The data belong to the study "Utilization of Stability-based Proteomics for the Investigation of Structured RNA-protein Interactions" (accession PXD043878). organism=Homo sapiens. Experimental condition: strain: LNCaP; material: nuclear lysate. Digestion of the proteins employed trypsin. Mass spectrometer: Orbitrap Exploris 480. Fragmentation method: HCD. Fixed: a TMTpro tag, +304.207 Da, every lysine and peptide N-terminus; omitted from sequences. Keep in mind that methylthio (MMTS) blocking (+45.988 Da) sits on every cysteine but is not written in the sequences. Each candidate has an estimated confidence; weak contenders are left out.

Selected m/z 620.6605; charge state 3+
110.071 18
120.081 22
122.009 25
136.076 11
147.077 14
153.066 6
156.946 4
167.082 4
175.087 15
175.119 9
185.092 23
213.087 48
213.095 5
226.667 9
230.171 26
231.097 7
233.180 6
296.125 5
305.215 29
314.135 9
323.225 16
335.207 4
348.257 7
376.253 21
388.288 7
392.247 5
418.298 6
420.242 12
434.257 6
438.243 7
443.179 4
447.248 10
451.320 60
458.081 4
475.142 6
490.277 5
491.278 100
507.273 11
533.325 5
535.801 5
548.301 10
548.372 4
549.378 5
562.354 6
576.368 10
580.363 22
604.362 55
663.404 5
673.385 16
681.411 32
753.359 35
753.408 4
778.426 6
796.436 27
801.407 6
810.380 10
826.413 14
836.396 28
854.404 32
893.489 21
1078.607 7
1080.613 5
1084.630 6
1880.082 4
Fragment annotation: 451.320 y1, 580.363 y2, 681.411 y3, 796.436 y4, 893.489 y5, 447.248 y5++, 376.253 b1, 491.278 b2, 604.362 b3, 753.359 b4, 854.404 b5, 562.354 y2-H2O, 663.404 y3-H2O, 778.426 y4-H2O, 438.243 y5-H2O++, 836.396 b5-H2O, 348.257 a1, 576.368 a3, 826.413 a5, 185.092 internal PD-CO, 213.087 internal PD, 231.097 internal TE, 296.125 internal PDT-H2O, 314.135 internal PDT, 443.179 internal PDTE, 305.215 cleaved tag
Best candidate: ADICTLPDTEK (prob. 99%)
Modified residues: only the fixed ones
Calculated mass: 1858.9666 Da
Precursor mass error: -3.7 ppm
Intensity explained: 65%
Backbone bonds with an ion: 10 of 10
Protein: Albumin (ALB, P02769)
Residues: 534-544
Protein's organism: Bos taurus
Neutral mass: 1858.960 Da
Cleavage: one end was not made by the enzyme
Residues whose order the peaks leave open: none